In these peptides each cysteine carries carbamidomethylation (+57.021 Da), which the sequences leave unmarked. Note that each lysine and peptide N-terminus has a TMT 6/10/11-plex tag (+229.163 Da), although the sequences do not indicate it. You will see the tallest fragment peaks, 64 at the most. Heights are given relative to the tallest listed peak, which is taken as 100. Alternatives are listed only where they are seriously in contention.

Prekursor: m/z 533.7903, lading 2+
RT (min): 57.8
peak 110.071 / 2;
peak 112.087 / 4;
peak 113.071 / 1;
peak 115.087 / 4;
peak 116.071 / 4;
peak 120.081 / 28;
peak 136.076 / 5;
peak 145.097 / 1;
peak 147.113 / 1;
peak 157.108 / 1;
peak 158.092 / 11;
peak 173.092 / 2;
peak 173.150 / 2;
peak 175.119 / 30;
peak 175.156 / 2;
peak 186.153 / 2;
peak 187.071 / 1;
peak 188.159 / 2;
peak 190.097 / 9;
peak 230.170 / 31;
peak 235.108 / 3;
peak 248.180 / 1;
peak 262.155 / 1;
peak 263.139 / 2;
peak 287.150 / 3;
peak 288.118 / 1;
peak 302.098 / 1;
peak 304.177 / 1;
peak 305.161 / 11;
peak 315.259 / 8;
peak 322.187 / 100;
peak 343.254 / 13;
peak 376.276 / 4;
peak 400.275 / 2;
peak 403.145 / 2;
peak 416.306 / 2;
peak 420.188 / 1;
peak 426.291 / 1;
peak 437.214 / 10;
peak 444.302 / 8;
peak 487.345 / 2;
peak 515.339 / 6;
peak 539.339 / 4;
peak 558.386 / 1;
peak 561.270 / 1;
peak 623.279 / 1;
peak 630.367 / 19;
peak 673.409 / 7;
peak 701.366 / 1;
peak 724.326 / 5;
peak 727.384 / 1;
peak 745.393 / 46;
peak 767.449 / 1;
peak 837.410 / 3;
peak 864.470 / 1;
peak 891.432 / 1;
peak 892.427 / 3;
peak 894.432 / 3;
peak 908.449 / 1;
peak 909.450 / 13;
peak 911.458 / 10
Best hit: LTADDFR
ID confidence: firm
PTMs: only the fixed ones; Chemical formula: C44[13C]4H76N11[15N]O15; Calculated mass: 1065.5658 Da; Matched intensity: 78%; Bond coverage: 6 of 6; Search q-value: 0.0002; Residues whose order the peaks leave open: none
Explained peaks: {"y1": 175.119, "y2": 322.187, "y3": 437.214, "y5": 623.279, "y6": 724.326, "b1": 343.254, "b2": 444.302, "b3": 515.339, "b4": 630.367, "b5": 745.393, "y1-H2O": 157.108, "y1-NH3": 158.092, "y2-H2O": 304.177, "y2-NH3": 305.161, "y3-NH3": 420.188, "b2-H2O": 426.291, "b5-H2O": 727.384, "a1": 315.259, "a2": 416.306, "a3": 487.345, "int. TA-CO": 145.097, "int. TA": 173.092, "int. AD": 187.071, "int. TAD": 288.118, "int. ADD": 302.098, "int. TADD": 403.145, "immonium R-NH3": 112.087, "immonium F": 120.081, "whole tag": 230.170}

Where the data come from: The sample was taken from Homo sapiens. Sample details: strain: HEK293; material: cell lysate; treatment: anti-myc co-immunoprecipitation (PMP22 bait); extract: anti-myc immunoprecipitate; method: TMT 6-plex, MudPIT LC-MS/MS. The proteins had been digested by trypsin. Precursors were fragmented using HCD.